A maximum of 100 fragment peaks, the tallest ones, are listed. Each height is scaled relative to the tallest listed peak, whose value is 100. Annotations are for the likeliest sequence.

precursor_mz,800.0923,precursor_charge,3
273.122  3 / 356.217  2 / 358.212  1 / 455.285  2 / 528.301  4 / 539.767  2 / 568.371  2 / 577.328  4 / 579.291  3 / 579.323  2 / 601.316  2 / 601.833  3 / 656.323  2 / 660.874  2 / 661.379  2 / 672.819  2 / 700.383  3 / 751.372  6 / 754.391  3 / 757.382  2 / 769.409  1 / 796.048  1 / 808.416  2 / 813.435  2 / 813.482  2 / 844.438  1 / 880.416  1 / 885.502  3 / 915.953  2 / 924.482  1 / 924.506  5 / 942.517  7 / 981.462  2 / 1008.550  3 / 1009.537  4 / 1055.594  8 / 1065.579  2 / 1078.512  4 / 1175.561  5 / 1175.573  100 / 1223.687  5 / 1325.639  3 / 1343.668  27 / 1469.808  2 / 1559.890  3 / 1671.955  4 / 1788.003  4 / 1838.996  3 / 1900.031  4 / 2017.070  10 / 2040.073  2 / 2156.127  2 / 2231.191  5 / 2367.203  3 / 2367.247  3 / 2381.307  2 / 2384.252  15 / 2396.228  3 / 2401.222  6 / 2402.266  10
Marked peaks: 579.323 (y5) | 751.372 (y7) | 880.416 (y8) | 981.462 (y9) | 1078.512 (y10) | 539.767 (y10^2) | 1175.573 (y11) | 1343.668 (y13) | 757.382 (y15^2) | 915.953 (y18^2) | 2156.127 (y21) | 356.217 (b3) | 455.285 (b4) | 568.371 (b5) | 885.502 (b8) | 942.517 (b9) | 1055.594 (b10) | 1223.687 (b12) | 579.291 (y11-H2O^2) | 1325.639 (y13-H2O) | 924.506 (b9-H2O)
Likeliest peptide: LEIVLTDTGLPAPPTEGDAVAYR
Posterior probability: 99%
Chemical formula: C107H172N26O36; Neutral mass: 2397.255 Da

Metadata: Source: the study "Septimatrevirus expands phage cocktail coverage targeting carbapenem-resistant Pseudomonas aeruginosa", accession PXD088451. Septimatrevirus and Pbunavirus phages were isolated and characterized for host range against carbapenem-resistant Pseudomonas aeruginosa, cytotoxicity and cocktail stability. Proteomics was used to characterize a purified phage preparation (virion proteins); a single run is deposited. Protease used: trypsin. Data were collected on timsTOF HT.